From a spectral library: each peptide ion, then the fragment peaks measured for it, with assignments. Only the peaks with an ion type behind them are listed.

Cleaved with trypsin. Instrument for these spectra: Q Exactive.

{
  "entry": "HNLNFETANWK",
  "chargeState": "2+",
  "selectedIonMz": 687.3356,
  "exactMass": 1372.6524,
  "m_z": [110.072, 120.081, 129.103, 130.087, 147.113, 159.092, 173.092, 186.088, 224.115, 228.135, 235.083, 252.110, 262.119, 333.193, 347.184, 365.193, 430.211, 447.235, 479.239, 518.274, 619.321, 626.309, 748.356, 755.347, 838.392, 1009.471, 1024.452, 1041.473, 1122.553],
  "ab": [1000, 58, 313, 143, 233, 374, 24, 25, 43, 25, 141, 425, 33, 144, 142, 36, 37, 79, 38, 89, 82, 58, 46, 180, 45, 123, 52, 99, 149],
  "assignment": ["imm(H)", "imm(F)", "y1-H2O", "y1-NH3", "y1", "imm(W)", "internal TA", "internal AN", "a2", "internal NL", "b2-NH3", "b2", "internal NF", "y2", "b3-H2O", "b3", "y3-NH3", "y3", "b4", "y4", "y5", "b5", "y6", "b6", "b7-H2O", "y8", "b9-NH3", "b9", "y9"]
}
Conf.: 99%

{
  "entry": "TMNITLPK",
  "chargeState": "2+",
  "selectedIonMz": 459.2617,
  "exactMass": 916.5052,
  "m_z": [74.061, 84.081, 86.097, 104.053, 129.102, 130.086, 147.113, 205.101, 226.155, 233.096, 244.166, 311.172, 329.182, 357.250, 571.383, 685.426],
  "ab": [167, 109, 1000, 57, 162, 85, 174, 305, 67, 72, 395, 206, 103, 62, 22, 169],
  "assignment": ["a1", "imm(K-NH3)", "imm(L/I)", "imm(M)", "y1-H2O", "y1-NH3", "y1", "a2", "y2-H2O", "b2", "y2", "internal NIT-H2O", "internal NIT", "y3", "y5", "y6"]
}
Conf.: 99%

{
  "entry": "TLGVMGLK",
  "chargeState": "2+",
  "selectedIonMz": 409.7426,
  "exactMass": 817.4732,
  "m_z": [104.053, 129.102, 130.086, 147.112, 157.097, 171.112, 187.144, 189.069, 197.128, 215.138, 242.186, 260.196, 272.161, 288.137, 299.207, 302.153, 317.218, 345.158, 430.248, 448.258, 547.325, 604.346, 717.429],
  "ab": [65, 130, 67, 138, 23, 22, 1000, 41, 18, 61, 12, 68, 15, 28, 20, 13, 148, 121, 95, 194, 29, 451, 30],
  "assignment": ["imm(M)", "y1-H2O", "y1-NH3", "y1", "internal GV", "internal LG", "a2", "internal MG", "b2-H2O", "b2", "y2-H2O", "y2", "b3", "internal GVM", "y3-H2O", "internal MGL", "y3", "internal GVMG", "y4-H2O", "y4", "y5", "y6", "y7"]
}
Conf.: 99%

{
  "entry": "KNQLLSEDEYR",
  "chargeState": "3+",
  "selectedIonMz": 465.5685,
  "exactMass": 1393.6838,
  "m_z": [101.071, 102.055, 112.087, 136.075, 158.092, 175.118, 226.117, 243.145, 321.157, 338.182, 354.176, 356.191, 371.202, 456.294, 467.221, 484.289, 582.249, 693.277, 711.290, 780.306, 798.325],
  "ab": [225, 332, 79, 595, 248, 761, 105, 107, 189, 770, 118, 122, 276, 73, 277, 399, 726, 220, 181, 79, 1000],
  "assignment": ["imm(Q)", "imm(E)", "imm(R-NH3)", "imm(Y)", "y1-NH3", "y1", "b2-NH3", "b2", "y2-NH3", "y2", "b3-NH3", "internal NQL", "b3", "a4", "y3", "b4", "y4", "y5-H2O", "y5", "y6-H2O", "y6"]
}
Conf.: 99%

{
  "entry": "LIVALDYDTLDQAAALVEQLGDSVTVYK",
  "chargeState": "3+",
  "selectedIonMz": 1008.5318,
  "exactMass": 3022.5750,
  "m_z": [101.071, 129.102, 130.086, 136.075, 143.082, 147.112, 171.112, 185.128, 185.164, 199.180, 201.122, 213.159, 227.174, 229.117, 240.098, 244.092, 258.108, 284.195, 286.138, 310.175, 315.130, 326.243, 330.163, 357.175, 369.283, 386.165, 397.280, 399.223, 409.242, 510.290, 510.362, 625.388, 696.389, 716.871, 868.440, 903.467, 981.513, 986.520, 1004.522, 1092.546, 1099.578, 1109.584, 1238.611, 1337.682, 1360.683, 1502.760],
  "ab": [128, 276, 210, 233, 53, 376, 154, 181, 104, 905, 155, 139, 1000, 152, 55, 168, 94, 281, 52, 838, 74, 542, 59, 105, 131, 54, 585, 150, 240, 420, 238, 150, 193, 81, 967, 66, 292, 60, 139, 91, 58, 152, 284, 249, 168, 86],
  "assignment": ["imm(Q)", "y1-H2O", "y1-NH3", "imm(Y)", "internal AA", "y1", "internal VA", "internal AL", "internal IV-CO", "a2", "internal VT", "internal IV", "b2", "internal LD", "internal EQ-H2O", "internal DQ", "internal EQ", "internal IVA", "internal LGD", "y2", "internal DQA", "b3", "internal DTL", "internal LDQ", "a4", "internal DQAA", "b4", "internal VALD", "y3", "y4", "b5", "b6", "y6", "y13-H2O^2", "y8", "b8", "y9", "b9-H2O", "b9", "y10-NH3", "b10-H2O", "y10", "y11", "y12", "b12", "b14"]
}
Conf.: 99%